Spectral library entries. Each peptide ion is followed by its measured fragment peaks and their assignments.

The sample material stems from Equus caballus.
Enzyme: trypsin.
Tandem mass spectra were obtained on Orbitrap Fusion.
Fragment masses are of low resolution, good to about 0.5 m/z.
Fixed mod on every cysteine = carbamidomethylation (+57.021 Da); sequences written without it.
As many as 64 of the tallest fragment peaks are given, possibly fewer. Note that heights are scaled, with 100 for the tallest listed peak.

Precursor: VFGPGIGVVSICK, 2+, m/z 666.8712
245.19 ... 6
255.26 ... 8
267.15 ... 26
273.20 ... 10
285.18 ... 32
307.12 ... 12 = y2
313.29 ... 8
325.25 ... 34
341.02 ... 8
343.17 ... 11
349.16 ... 8
472.21 ... 7
476.48 ... 8
507.33 ... 19 = y4
509.36 ... 8
515.52 ... 26 = y10(2+)
543.03 ... 9
543.94 ... 92 = y11(2+)
555.36 ... 12
561.08 ... 10
562.32 ... 8
571.32 ... 40 = b6
572.39 ... 12 = b6 M+1
573.38 ... 17
591.29 ... 50
592.35 ... 8
606.43 ... 27 = y5
607.28 ... 10 = y5 M+1
613.66 ... 8
617.39 ... 8 = y12(2+)
620.63 ... 12
621.37 ... 8
622.22 ... 7
630.44 ... 14
635.87 ... 7
644.47 ... 8
647.56 ... 9
648.39 ... 100
649.39 ... 54
650.12 ... 8
652.17 ... 10
653.25 ... 7
657.71 ... 23
658.35 ... 14
659.76 ... 7
700.61 ... 8
709.49 ... 8 = b8-H2O
727.36 ... 14 = b8
737.38 ... 8
747.05 ... 7
752.96 ... 6
759.16 ... 8
760.39 ... 10
762.40 ... 70 = y7
763.40 ... 9 = y7 M+1
770.39 ... 7
812.14 ... 7
812.90 ... 7
826.72 ... 15
840.15 ... 6
1026.60 ... 9 = b11
1029.57 ... 9 = y10
1086.67 ... 27 = y11
1087.63 ... 11 = y11 M+1
Assignment confidence: 99%

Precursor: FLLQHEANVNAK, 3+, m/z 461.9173
233.18 ... 21 = a2
234.14 ... 3
235.16 ... 3
261.18 ... 14 = b2
262.19 ... 2
315.22 ... 3
374.31 ... 2 = b3
388.94 ... 3
397.97 ... 9
404.36 ... 2
407.49 ... 2
409.29 ... 3
417.26 ... 2
426.51 ... 3
430.52 ... 2
431.49 ... 2
434.37 ... 2
440.45 ... 5
441.63 ... 6
442.47 ... 3
443.52 ... 4
444.27 ... 5
445.12 ... 9
446.13 ... 5
447.02 ... 4
447.99 ... 3
449.14 ... 2
450.09 ... 7
450.91 ... 3
452.54 ... 23
453.47 ... 8
455.27 ... 18
456.21 ... 9
487.45 ... 2
496.77 ... 2
497.48 ... 6
506.03 ... 7
511.48 ... 2
512.47 ... 3
527.92 ... 2
529.07 ... 2
530.14 ... 2
535.37 ... 7
544.61 ... 2
545.37 ... 5 = y5
553.08 ... 2
553.93 ... 4
554.95 ... 7
560.94 ... 9
562.32 ... 100 = y10(2+)
562.93 ... 44
566.38 ... 2
571.96 ... 4
572.87 ... 2
579.17 ... 3
599.46 ... 2
607.41 ... 6
608.40 ... 2
610.45 ... 3
614.43 ... 2
616.42 ... 2 = y6
619.10 ... 15 = y11(2+)
636.37 ... 2
720.47 ... 3
Assignment confidence: 98%

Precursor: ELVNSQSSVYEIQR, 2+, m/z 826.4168
416.26 ... 15 = y3
545.32 ... 26 = y4
568.78 ... 17
624.64 ... 16
641.33 ... 45
650.57 ... 16
655.87 ... 27 = y11(2+)
671.49 ... 16 = b6
681.88 ... 41
688.02 ... 22
699.09 ... 19
700.31 ... 30
701.22 ... 52
705.32 ... 18 = y12(2+)
708.39 ... 49 = y5
720.71 ... 48
740.27 ... 15 = b7-H2O
751.33 ... 22
762.35 ... 24
769.14 ... 17
773.51 ... 20
779.60 ... 18
781.15 ... 29
783.49 ... 16
789.73 ... 22
790.70 ... 32
791.54 ... 34
793.41 ... 37
794.30 ... 33
799.66 ... 27
800.61 ... 40
804.77 ... 36
805.60 ... 25
806.47 ... 22
807.38 ... 19
808.24 ... 83
809.20 ... 100
810.59 ... 17
812.38 ... 17
813.81 ... 19
814.68 ... 26
815.70 ... 24
816.71 ... 36
817.57 ... 93 = precursor-H2O(2+)
867.85 ... 32
894.47 ... 21 = y7
902.75 ... 20
907.45 ... 19
908.50 ... 24
909.55 ... 16
926.45 ... 16 = b9-H2O
939.50 ... 29
941.83 ... 20
944.21 ... 21
949.04 ... 22
981.59 ... 26 = y8
1010.51 ... 61
1011.66 ... 26
1049.71 ... 16
1050.75 ... 65
1051.58 ... 28
1068.66 ... 18
1109.62 ... 17 = y9
1169.55 ... 37
Assignment confidence: 99%